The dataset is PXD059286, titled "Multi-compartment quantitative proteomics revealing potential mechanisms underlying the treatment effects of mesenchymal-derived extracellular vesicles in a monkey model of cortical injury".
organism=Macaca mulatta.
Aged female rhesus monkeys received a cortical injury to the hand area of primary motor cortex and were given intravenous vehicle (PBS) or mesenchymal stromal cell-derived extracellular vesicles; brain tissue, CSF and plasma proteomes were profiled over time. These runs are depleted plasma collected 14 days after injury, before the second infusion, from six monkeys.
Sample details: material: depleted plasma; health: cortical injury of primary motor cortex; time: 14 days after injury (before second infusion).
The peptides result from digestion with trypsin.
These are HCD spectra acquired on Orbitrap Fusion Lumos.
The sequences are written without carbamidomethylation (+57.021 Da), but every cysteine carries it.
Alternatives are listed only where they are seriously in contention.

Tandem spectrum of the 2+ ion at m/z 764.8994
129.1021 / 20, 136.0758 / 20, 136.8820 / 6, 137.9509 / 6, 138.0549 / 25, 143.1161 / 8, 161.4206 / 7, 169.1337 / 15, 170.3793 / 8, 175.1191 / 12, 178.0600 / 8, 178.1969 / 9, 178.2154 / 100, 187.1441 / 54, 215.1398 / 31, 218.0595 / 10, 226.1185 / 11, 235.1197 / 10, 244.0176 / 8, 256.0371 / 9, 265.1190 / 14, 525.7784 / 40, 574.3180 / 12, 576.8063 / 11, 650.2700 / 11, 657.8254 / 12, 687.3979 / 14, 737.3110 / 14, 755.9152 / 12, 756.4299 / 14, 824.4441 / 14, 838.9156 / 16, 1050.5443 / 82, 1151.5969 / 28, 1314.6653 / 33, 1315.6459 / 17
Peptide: TIYTPEHLVHYR
Estimated confidence: very strong
Also possible: nothing close
Molecular formula: C71H105N19O19 | Monoisotopic mass: 1527.7834 Da | Mass error: +0.5 ppm | Bond coverage: 7 of 11 | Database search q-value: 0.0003 | Source protein: Complement C3 (LOC714514, A0A5F7ZKP5) | Taxon: Macaca mulatta | Observed mass: 1527.784 Da
Peaks accounted for: 136.0758 [Imm-Y]; 175.1191 [y1]; 187.1441 [a2]; 215.1398 [b2]; 265.1190 [internal-YT]; 525.7784 [y8++]; 574.3180 [y4]; 657.8254 [y10++]; 687.3979 [y5]; 824.4441 [y6]; 1050.5443 [y8]; 1151.5969 [y9]; 1314.6653 [y10]